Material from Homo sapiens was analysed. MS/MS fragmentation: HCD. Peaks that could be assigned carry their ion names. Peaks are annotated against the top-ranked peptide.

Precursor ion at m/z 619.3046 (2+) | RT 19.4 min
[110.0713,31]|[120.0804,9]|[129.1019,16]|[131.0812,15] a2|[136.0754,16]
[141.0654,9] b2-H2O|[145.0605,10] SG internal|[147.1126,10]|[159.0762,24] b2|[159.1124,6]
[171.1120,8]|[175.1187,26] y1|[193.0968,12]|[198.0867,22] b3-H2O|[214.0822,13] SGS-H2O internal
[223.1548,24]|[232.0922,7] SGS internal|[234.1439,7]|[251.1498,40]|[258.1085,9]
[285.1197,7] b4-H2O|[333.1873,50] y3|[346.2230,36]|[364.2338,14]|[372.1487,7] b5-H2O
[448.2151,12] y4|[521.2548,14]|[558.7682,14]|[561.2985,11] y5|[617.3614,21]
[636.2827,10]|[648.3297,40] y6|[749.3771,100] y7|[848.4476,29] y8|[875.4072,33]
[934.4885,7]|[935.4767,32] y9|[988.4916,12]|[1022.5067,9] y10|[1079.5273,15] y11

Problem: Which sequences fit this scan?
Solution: ASGSSVTSLDGTR
Confidence: high, 99%

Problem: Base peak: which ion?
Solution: For m/z 749.3771, the assignment is y7: the last 7 residues (TSLDGTR), charge 1+.

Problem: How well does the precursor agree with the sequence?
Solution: Since the calculated m/z is 619.3046, the error works out to 0.0 ppm.

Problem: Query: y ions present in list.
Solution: y1, y3, y4, y5, y6, y7, y8, y9, y10 and y11.